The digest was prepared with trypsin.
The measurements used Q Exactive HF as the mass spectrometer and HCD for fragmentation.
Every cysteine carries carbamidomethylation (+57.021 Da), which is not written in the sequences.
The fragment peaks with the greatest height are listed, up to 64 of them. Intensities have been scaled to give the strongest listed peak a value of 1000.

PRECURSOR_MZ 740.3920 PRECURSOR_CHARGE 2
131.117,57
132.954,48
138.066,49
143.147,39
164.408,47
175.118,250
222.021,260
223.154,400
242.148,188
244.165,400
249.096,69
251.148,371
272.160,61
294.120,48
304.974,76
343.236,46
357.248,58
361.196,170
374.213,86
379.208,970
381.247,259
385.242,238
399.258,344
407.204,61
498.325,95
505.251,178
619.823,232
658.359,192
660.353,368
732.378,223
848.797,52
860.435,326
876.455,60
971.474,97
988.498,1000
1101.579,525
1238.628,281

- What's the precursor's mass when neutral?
  1478.769 Da, i.e. (m/z − 1.00728) × 2.

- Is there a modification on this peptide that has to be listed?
  Nope.

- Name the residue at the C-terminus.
  Arginine, written R.

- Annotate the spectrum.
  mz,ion
175.118,y1
223.154,HI-28 internal
242.148,b2
251.148,HI internal
361.196,b3-18
374.213,y3
379.208,b3
505.251,y4
619.823,y10^2+
732.378,y6
860.435,y7
876.455,b7
971.474,y8-17
988.498,y8
1101.579,y9
1238.628,y10

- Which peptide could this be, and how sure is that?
  #1 LQHIQQQVMAQR - 0.99

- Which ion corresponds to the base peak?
  At m/z 988.498 the ion is y8, which denotes the last 8 residues (QQQVMAQR), charge 1+.

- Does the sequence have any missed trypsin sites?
  Zero missed sites.